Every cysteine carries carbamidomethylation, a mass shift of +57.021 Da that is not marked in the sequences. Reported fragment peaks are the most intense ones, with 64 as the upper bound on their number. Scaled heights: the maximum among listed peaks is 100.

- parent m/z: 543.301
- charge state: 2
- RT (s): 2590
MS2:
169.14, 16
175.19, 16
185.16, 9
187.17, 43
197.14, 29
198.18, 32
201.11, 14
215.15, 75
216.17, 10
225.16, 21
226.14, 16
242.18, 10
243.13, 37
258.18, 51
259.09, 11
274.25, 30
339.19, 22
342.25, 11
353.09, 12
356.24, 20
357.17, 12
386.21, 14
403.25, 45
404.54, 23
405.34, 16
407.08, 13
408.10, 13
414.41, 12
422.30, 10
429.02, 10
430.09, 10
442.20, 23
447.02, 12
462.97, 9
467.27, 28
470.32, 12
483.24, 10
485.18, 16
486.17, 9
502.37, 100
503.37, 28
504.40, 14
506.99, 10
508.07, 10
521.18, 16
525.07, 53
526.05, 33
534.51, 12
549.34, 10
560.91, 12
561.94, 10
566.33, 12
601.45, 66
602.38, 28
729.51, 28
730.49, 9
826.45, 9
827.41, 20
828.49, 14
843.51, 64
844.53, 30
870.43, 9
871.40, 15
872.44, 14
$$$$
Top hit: EINQVVEVR (confident)
Explained intensity: 48%; Cleavages seen: 7 of 8
Interpreted peaks:
y1: 175.19
a2: 215.15
b2-H2O: 225.16
b2: 243.13
y2: 274.25
b3-H2O: 339.19
y3: 403.25
y7²⁺: 422.30
b4-H2O: 467.27
y4: 502.37
y4 isotope: 503.37
precursor-H2O²⁺: 534.51
b5-H2O: 566.33
y5: 601.45
y5 isotope: 602.38
y6: 729.51
y6 isotope: 730.49
y7-NH3: 826.45
y7: 843.51
y7 isotope: 844.53

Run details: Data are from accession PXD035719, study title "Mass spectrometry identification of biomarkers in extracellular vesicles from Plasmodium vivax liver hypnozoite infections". Recorded for this sample: material: plasma extracellular vesicles. The proteins were cleaved with trypsin. How were the spectra acquired? On Orbitrap Fusion Lumos, using HCD. The fragment scans are low resolution (about ±0.5 m/z).